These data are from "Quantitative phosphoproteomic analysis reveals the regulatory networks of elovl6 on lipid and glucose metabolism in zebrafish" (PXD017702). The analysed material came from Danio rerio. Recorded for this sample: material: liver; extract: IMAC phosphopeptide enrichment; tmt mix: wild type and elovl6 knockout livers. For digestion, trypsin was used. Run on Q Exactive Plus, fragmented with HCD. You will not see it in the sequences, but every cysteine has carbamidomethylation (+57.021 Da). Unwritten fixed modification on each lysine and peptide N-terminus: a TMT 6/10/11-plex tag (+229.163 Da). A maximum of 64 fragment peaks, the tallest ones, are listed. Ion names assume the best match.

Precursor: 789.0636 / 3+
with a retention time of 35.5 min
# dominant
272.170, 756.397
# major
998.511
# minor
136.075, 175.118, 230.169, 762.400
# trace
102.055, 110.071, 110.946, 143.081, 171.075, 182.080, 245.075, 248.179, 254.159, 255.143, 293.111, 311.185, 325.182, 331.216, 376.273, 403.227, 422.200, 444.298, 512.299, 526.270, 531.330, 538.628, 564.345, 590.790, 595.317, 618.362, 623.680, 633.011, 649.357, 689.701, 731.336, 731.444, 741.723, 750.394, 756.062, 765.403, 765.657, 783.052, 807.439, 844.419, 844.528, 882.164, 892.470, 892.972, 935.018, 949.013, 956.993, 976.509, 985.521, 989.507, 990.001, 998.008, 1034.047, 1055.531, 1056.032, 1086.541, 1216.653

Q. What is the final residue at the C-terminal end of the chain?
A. That is arginine (R).

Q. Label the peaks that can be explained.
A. 175.118 (y1 +R), 272.170 (y2 +P), 331.216 (b1 +T), 444.298 (b2 +L), 531.330 (b3 +S), 618.362 (b4 +S), 731.444 (b5 +L), 844.528 (b6 +I), 1216.653 (b9 +NEE), 956.993 (b15++), 254.159 (y2-H2O), 255.143 (y2-NH3), 526.270 (y9-H3PO4++), 590.790 (y10-H3PO4++), 998.511 (b16-H3PO4++), 756.397 (precursor-H3PO4+++), 783.052 (precursor-H2O+++), 102.055 (E immonium), 230.169 (intact tag)

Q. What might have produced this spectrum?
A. TLSSLINEENPNRTNT(ph)PR (confident, 98%)

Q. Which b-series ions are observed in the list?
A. b1, b2, b3, b4, b5, b6, b9 and b15.